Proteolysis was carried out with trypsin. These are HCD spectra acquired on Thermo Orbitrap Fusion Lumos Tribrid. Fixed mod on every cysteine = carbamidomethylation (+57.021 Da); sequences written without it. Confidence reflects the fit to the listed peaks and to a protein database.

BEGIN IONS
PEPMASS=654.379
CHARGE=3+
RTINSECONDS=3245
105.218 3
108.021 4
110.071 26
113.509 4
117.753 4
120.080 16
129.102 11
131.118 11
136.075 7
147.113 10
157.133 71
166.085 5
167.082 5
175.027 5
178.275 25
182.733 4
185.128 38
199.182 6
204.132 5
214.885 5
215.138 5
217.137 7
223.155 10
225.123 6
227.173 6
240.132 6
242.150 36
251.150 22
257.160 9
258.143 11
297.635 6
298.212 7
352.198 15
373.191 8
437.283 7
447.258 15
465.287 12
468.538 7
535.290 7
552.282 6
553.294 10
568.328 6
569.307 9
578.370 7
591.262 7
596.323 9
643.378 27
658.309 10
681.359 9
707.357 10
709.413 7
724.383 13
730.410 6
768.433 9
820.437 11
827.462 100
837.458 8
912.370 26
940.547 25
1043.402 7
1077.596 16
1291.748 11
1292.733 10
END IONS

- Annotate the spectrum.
  y1 +K = 147.11; y4 +TAQ = 447.26; y6 +PV = 643.38; y7 +S = 730.41; y8 +P = 827.46; y9 +L = 940.55; y10 +H = 1077.60; y12 +TI = 1291.75; y14++ +MI = 768.43; b2 +AL = 185.13; b3 +L = 298.21; y1-H2O = 129.10; y2-H2O = 257.16; y2-NH3 = 258.14; a2 = 157.13; int. LL-CO = 199.18; int. IT = 215.14; int. IH-CO = 223.16; int. LL = 227.17; int. LQ = 242.15; int. IH = 251.15; int. TIH = 352.20; int. LQM = 373.19; int. PSPVTA = 553.29; imm(H) = 110.07

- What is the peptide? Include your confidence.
  ALLQMITIHLPSPVTAQK 99%

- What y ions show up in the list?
  y1, y4, y6, y7, y8, y9, y10, y12 and y14.